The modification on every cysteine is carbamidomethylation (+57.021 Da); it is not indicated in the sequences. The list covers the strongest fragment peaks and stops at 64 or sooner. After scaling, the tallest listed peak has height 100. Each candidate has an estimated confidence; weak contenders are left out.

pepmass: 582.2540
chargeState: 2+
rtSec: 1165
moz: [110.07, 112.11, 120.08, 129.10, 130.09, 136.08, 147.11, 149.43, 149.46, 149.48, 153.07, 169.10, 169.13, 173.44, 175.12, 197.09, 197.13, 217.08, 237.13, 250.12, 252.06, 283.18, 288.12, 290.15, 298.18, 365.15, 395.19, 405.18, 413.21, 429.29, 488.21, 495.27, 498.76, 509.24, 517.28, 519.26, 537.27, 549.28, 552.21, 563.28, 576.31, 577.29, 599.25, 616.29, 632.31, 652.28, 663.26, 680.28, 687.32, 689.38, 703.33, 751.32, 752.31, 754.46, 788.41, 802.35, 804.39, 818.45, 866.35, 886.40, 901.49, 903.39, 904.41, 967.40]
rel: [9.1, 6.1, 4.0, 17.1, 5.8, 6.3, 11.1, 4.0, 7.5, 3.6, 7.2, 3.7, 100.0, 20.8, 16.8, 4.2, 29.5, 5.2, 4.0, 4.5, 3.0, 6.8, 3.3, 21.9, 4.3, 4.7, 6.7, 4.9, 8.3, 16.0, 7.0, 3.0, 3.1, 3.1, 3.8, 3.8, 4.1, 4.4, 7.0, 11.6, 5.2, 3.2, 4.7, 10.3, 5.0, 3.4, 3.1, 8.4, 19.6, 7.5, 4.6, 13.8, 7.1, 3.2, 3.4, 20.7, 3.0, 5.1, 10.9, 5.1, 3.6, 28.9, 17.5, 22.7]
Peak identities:
y1: 175.12
y2: 290.15
y3: 405.18
y4: 552.21
y5: 680.28
y6: 751.32
y7: 866.35
y8: 967.40
b2: 197.13
b3: 298.18
b4: 413.21
y6-CH4SO: 687.32
y7-CH4SO: 802.35
y8-CH4SO: 903.39
b4-H2O: 395.19
a2: 169.13
What it could be:
1. [Delta:H(2)C(2)]-GLTDAQM[Oxidation]DDR (confidence 0.85)
2. anything else (confidence 0.15)
Modifications: an acetaldehyde adduct on the N-terminus and oxidation on M7 | Theoretical neutral mass: 1162.4925 Da | Error: +0.9 ppm | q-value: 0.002

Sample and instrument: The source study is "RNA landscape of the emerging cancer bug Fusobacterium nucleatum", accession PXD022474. The sample was sourced from Fusobacterium nucleatum subsp. nucleatum ATCC 23726. Recorded for this sample: strain: ATCC 23726. Digestion protease: trypsin. How were the spectra acquired? On Orbitrap Fusion, using HCD.